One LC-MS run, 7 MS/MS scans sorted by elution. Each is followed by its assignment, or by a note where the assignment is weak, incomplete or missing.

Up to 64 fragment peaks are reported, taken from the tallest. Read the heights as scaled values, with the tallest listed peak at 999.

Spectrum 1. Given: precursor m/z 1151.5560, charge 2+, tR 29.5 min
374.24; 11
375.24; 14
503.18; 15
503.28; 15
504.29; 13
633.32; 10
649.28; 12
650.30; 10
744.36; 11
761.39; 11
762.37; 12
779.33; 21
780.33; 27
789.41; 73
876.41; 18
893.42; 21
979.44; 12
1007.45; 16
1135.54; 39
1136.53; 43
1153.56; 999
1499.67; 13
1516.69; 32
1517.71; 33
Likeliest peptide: no confident match
Observed mass: 2301.097 Da

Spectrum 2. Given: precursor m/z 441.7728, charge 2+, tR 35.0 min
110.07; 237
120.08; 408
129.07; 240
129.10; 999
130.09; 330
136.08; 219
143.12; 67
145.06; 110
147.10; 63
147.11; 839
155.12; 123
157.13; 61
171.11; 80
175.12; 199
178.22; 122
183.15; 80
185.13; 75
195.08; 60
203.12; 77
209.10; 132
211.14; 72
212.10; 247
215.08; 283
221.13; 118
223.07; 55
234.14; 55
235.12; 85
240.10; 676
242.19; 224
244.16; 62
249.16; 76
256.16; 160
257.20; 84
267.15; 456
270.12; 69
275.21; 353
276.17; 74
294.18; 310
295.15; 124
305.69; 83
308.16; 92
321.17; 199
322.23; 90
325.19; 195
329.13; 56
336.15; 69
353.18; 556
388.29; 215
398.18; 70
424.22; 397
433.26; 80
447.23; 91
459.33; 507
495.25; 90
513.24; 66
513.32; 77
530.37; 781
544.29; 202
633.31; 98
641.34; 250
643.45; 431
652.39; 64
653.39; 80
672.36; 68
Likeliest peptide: [-17.0265]-QQLALAKK
Confidence: very low
Lower-ranked matches: [-17.0265]-QQALLAKK - very low
The order of two neighbouring residues is in doubt.
Observed mass: 881.531 Da
Interpreted peaks under the best match:
y1-H2O 129.10
y1-NH3 130.09
y1 147.11
internal-LA-CO 157.13
internal-LA 185.13
a2 212.10
b2-NH3 223.07
b2 240.10
internal-ALA 256.16
y2-H2O 257.20
y2 275.21
y6^2 322.23
a3 325.19
b3-NH3 336.15
b3 353.18
b4 424.22
precursor-NH3^2 433.26
y4 459.33
y5 530.37
y6 643.45

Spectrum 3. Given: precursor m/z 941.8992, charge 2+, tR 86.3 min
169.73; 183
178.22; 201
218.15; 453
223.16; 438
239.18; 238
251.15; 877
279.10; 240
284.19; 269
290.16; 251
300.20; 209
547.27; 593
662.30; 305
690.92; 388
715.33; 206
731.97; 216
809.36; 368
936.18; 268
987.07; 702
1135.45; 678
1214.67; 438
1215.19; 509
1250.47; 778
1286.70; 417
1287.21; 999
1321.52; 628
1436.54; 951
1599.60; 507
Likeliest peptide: unassigned
Observed mass: 1881.784 Da

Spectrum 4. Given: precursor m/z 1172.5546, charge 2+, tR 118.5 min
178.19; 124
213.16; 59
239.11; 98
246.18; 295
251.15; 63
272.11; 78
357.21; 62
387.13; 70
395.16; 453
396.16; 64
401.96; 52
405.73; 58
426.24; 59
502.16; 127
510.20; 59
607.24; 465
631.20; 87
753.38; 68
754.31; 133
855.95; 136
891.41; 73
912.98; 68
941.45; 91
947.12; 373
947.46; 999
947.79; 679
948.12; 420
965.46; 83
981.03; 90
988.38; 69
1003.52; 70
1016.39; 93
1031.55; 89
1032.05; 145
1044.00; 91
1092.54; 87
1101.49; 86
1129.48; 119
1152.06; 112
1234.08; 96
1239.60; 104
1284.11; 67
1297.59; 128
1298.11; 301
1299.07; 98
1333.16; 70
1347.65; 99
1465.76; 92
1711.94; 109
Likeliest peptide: no peptide assigned
Observed mass: 2343.095 Da

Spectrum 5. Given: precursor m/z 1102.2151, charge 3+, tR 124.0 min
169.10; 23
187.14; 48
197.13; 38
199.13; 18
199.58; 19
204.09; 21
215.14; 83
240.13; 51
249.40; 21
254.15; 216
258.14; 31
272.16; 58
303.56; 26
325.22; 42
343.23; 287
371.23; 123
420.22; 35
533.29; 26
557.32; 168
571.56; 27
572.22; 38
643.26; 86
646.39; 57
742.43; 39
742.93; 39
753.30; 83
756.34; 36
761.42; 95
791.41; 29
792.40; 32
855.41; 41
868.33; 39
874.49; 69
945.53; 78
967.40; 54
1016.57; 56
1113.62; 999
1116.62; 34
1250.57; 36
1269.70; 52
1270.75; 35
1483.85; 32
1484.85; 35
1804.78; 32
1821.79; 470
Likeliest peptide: no peptide assigned
Observed mass: 3303.623 Da

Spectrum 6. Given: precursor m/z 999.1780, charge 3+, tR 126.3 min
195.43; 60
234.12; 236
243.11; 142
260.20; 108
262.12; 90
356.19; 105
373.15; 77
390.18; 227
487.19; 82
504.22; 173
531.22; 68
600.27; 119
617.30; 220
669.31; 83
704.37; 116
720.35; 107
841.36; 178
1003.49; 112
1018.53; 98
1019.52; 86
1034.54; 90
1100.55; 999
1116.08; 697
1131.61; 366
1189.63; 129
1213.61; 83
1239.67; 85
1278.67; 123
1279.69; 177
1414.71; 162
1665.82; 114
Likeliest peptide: no reliable match
Observed mass: 2994.512 Da
Several fragments fit a peptide of similar m/z: NFQNIFPPSATLHLSNIPPSVSEEDLK/3 at m/z 998.84, with y2 260.20, b2 262.12, b3 390.18, b4 504.22, b5 617.30, y9 1003.49, y10 1100.55, y13 1414.71

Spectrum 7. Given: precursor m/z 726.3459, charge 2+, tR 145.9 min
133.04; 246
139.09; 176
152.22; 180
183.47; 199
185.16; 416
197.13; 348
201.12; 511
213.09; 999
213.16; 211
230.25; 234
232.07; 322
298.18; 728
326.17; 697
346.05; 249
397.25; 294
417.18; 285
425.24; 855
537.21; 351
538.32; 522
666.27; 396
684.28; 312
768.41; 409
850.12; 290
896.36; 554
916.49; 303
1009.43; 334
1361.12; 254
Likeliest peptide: no confident match
Observed mass: 1450.677 Da

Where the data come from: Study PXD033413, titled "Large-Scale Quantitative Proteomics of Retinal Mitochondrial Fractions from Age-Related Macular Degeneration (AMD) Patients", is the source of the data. Species sampled: Homo sapiens. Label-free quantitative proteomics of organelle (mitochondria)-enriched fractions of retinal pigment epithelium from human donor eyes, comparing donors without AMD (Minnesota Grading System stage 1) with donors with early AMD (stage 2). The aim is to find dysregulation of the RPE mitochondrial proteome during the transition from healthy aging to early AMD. Conditions of this sample: material: retinal pigment epithelium, organelle-enriched fraction; clinical group: no AMD (Minnesota Grading System stage 1). Digestion protease: trypsin. Acquisition was done on Orbitrap Fusion Lumos.